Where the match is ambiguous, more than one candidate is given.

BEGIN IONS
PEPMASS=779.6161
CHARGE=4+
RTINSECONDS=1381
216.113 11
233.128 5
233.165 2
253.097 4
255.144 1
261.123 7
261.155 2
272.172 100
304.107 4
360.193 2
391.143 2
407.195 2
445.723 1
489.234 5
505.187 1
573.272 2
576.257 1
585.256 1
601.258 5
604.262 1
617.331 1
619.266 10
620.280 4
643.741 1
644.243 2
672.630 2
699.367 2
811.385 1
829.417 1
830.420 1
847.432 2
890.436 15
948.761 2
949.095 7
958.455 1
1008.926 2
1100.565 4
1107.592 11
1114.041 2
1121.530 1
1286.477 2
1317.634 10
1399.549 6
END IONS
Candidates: {"[Carbamidomethyl]-WM[Oxidation]NVGHEDDELKPYVEPLPDYKDPR": "speculative"}
Precursor neutral mass: 3114.435 Da
Annotation: [(216.113, "a1"), (233.128, "PY-28 internal"), (255.144, "y2-17"), (261.123, "PY internal"), (272.172, "y2"), (360.193, "PYV internal"), (391.143, "b2"), (407.195, "DYK internal"), (445.723, "y7^2+"), (489.234, "PYVE internal"), (505.187, "b3"), (576.257, "a4"), (604.262, "b4"), (643.741, "b10^2+"), (644.243, "b5-17"), (672.630, "b16^3+"), (699.367, "PYVEPL internal"), (890.436, "y7"), (948.761, "b23^3+"), (1100.565, "y9"), (1286.477, "b10"), (1399.549, "b11")]

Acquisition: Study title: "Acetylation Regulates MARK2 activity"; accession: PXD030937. Sample from Homo sapiens. The sample: strain: 293A; material: immunopurified MARK2 gel band from transfected cells; genotype: MARK2-K82R (kinase inactive) overexpression. Cleavage enzyme: trypsin. Acquisition: HCD on Q Exactive HF.